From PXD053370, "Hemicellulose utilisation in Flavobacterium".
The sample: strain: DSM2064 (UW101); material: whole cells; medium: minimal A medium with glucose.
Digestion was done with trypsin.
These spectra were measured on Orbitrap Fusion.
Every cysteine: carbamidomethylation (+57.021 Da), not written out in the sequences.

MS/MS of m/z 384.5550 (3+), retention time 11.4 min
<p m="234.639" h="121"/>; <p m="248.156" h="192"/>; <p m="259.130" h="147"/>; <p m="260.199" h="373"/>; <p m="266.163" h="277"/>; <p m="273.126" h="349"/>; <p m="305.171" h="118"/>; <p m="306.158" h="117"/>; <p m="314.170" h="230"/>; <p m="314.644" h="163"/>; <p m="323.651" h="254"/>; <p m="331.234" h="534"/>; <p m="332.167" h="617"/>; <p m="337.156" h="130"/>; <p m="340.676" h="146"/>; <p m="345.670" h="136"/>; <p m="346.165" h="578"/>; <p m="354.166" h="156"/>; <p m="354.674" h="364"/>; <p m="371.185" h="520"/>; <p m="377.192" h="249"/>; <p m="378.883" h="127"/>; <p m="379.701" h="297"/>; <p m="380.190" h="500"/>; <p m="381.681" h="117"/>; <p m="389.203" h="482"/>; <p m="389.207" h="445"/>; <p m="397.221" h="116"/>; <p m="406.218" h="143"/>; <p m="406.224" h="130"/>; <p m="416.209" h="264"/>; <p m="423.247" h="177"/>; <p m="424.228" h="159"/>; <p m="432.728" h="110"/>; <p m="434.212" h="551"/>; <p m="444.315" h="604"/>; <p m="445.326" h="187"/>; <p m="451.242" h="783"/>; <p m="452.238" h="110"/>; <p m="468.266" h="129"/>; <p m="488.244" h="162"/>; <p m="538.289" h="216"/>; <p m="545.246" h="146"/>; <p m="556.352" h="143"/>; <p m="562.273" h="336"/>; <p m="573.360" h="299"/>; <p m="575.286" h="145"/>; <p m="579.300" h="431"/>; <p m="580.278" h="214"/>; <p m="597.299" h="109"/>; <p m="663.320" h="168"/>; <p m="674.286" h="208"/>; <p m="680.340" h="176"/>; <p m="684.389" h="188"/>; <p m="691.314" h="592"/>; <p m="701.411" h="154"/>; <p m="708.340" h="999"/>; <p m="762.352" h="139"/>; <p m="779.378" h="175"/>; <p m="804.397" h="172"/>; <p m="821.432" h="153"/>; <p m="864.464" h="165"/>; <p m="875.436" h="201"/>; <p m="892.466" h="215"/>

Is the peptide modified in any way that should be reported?
No modification to report.

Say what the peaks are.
[(260.199, "y2"), (331.234, "y3"), (444.315, "y4"), (573.360, "y5"), (701.411, "y6"), (266.163, "b2"), (451.242, "b4"), (579.300, "b5"), (708.340, "b6"), (354.674, "b6++"), (821.432, "b7"), (892.466, "b8"), (684.389, "y6-NH3"), (305.171, "b3-H2O"), (306.158, "b3-NH3"), (434.212, "b4-NH3"), (562.273, "b5-NH3"), (691.314, "b6-NH3"), (345.670, "b6-H2O++"), (346.165, "b6-NH3++"), (804.397, "b7-NH3"), (875.436, "b8-NH3"), (423.247, "a4"), (864.464, "a8"), (378.883, "precursor-NH3+++"), (314.170, "internal-EIA")]

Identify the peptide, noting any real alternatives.
#1 HKGQQEIALK	99%

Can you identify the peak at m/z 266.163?
Assignment for m/z 266.163: b2, i.e. the first 2 residues (HK), charge 1+.

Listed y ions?
y2, y3, y4, y5 and y6.

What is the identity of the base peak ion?
What appears at m/z 708.340 is b6, namely the first 6 residues (HKGQQE), charge 1+.

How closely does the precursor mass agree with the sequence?
The expected m/z is 384.5559, making the error -2.3 ppm.